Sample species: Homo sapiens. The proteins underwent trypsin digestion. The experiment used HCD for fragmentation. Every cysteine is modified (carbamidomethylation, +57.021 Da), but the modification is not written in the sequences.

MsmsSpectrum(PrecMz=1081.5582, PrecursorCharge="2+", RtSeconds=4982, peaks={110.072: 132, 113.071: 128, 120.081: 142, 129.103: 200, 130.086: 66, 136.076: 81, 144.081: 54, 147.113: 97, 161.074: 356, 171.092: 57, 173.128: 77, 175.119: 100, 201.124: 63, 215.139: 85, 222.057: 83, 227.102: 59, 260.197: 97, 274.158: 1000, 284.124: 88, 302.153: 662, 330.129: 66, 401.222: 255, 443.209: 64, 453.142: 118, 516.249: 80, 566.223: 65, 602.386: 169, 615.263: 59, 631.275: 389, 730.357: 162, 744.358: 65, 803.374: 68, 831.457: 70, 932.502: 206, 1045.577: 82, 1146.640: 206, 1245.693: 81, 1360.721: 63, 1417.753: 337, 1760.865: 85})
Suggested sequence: (ac)-M(ox)LVDDIGDVTITNDGATILK
Chance of being right: 90%
Modifications: acetylation on the N-terminus and oxidation on M1; Chemical formula: C92H156N22O35S; Error: +9.0 ppm; Cleavages seen: 11 of 19; Taxon: Homo sapiens; Order taken from the database: M1-V3, D4-I6, N13-D14, G15-I18
Ion assignments: 129.103 [y1-H2O+]; 130.086 [y1-NH3+]; 147.113 [y1+]; 260.197 [y2+]; 330.129 [internal-VDD]; 602.386 [y6+]; 831.457 [y8+]; 932.502 [y9+]; 1045.577 [y10+]; 1146.640 [y11+]; 1245.693 [y12+]; 1360.721 [y13+]; 1417.753 [y14+]; 1760.865 [y17+]